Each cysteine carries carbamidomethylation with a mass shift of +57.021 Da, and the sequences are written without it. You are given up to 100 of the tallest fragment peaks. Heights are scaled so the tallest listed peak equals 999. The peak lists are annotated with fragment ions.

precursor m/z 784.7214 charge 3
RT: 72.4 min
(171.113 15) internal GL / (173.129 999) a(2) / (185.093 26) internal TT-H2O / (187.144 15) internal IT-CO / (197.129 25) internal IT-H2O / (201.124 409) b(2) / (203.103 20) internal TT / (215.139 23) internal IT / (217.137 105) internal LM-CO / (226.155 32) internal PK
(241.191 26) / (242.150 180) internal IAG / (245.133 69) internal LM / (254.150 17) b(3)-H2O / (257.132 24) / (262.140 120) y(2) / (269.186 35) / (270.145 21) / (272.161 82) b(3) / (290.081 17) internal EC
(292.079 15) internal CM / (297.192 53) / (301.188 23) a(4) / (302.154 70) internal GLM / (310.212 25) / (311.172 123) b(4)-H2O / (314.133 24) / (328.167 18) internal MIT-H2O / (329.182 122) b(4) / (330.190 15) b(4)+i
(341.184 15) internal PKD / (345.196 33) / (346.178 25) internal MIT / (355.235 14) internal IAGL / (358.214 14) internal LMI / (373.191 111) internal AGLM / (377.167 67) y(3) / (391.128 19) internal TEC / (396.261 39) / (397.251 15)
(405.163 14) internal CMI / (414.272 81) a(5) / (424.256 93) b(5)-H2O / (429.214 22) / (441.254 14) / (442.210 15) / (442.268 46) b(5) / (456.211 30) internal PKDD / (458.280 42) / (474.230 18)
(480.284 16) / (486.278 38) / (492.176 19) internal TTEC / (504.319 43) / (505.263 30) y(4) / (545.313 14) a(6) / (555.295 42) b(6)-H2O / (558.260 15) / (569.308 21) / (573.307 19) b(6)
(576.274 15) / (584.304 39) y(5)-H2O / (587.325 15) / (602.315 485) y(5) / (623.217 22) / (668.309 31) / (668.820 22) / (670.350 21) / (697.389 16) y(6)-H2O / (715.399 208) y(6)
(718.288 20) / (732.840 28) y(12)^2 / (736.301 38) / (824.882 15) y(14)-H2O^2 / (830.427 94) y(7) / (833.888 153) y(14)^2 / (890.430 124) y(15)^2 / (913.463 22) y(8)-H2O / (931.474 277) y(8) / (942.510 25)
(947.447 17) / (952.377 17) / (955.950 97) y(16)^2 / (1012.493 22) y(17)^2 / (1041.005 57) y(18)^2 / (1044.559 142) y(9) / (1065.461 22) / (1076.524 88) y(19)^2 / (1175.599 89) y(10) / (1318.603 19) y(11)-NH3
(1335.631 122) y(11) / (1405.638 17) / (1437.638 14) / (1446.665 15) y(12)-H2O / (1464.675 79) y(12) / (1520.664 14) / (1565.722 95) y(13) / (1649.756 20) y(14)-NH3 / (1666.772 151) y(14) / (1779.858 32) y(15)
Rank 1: SIAGLMITTECMITDLPKDDK (firm)
Modified residues: only the fixed ones
Molecular formula: C99H170N24O35S3
Calculated monoisotopic mass: 2351.1423 Da
Protein: Chaperonin GroEL (groEL, Q7MAZ7)
Position in protein: 509-529
Species: Photorhabdus laumondii
Peptide ends: one end was not made by the enzyme

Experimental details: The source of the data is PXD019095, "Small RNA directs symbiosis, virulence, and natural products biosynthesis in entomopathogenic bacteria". The biological source of the sample is Photorhabdus laumondii. The digestion used trypsin. Tandem mass spectra were obtained on Q Exactive.